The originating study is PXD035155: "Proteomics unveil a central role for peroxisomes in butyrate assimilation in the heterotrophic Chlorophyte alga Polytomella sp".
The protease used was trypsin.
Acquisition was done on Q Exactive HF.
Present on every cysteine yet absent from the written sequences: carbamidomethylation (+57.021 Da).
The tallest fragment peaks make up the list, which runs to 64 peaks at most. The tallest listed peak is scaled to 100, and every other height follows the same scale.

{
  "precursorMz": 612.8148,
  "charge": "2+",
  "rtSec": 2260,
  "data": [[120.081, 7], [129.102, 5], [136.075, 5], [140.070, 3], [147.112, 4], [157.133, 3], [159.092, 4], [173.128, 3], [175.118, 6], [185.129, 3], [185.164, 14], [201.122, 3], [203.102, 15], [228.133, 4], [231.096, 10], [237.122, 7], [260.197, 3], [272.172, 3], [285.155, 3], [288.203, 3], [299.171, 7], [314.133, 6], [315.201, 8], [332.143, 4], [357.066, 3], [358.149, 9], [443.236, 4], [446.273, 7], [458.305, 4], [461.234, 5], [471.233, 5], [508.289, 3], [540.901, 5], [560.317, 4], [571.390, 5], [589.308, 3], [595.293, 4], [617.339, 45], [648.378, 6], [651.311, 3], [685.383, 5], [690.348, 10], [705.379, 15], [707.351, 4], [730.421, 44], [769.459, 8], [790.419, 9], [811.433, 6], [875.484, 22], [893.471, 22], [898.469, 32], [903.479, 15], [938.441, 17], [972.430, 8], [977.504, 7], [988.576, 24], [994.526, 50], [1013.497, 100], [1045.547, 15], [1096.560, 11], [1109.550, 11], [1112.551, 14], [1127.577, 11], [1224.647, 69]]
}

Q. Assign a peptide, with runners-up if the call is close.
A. TETYIGNWLK
Estimated probability: 99%

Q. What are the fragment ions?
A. y1 (147.112) | y2 (260.197) | y3 (446.273) | y4 (560.317) | y5 (617.339) | y6 (730.421) | y7 (893.471) | y8 (994.526) | b2 (231.096) | b3 (332.143) | y1-H2O (129.102) | y8-NH3 (977.504) | b3-H2O (314.133) | a2 (203.102) | int(IGN) (285.155) | int(GNW) (358.149) | int(IGNW) (471.233) | imm Y (136.075) | imm W (159.092)

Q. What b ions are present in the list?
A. b2 and b3.

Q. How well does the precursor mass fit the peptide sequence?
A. Since the calculated m/z is 612.8166, the error works out to -2.9 ppm.